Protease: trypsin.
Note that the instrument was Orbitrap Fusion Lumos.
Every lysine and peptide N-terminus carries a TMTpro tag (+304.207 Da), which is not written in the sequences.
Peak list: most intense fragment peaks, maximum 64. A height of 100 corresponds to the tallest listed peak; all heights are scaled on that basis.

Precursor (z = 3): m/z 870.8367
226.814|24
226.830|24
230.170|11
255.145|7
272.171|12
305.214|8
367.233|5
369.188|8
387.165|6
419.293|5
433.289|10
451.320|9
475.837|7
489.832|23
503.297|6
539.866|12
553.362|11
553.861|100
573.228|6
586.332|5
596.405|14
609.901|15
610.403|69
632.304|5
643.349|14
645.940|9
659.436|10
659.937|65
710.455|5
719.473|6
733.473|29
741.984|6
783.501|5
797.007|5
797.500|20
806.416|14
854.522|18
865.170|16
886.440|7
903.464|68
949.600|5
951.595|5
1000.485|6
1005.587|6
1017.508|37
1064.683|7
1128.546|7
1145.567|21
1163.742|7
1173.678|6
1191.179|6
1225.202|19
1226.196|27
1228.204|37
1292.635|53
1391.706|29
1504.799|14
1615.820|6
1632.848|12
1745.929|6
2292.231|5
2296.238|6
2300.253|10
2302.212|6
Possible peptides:
  QKIQIVFQNPYGSLNPR: 0.99
Modified residues: only the fixed ones; Formula: C107[13C]14H194N28[15N]4O31; Theoretical neutral mass: 2609.4939 Da; Precursor mass error: -2.1 ppm; Matched intensity: 64%; Backbone bonds with an ion: 12 of 16; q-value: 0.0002
Labelled peaks:
| m/z | ion |
|---|---|
| 553.861 | b4^2 |
| 610.403 | b5^2 |
| 903.464 | y8 |
| 659.937 | b6^2 |
| 1292.635 | y11 |
| 1017.508 | y9 |
| 733.473 | b7^2 |
| 1391.706 | y12 |
| 489.832 | b3^2 |
| 1145.567 | y10 |
| 797.500 | b8^2 |
| 854.522 | b9^2 |
| 1504.799 | y13 |
| 643.349 | y6 |
| 806.416 | y7 |
| 272.171 | y2 |
| 1632.848 | y14 |
| 433.289 | b2^2 |
| 369.188 | y3-NH3 |
| 305.214 | cleaved tag |
| 886.440 | y8-NH3 |
| 255.145 | y2-NH3 |
| 1128.546 | y10-NH3 |
| 1745.929 | y15 |
| 1615.820 | y14-NH3 |
| 1000.485 | y9-NH3 |
| 586.332 | y5 |
| 632.304 | internal PYGSLN |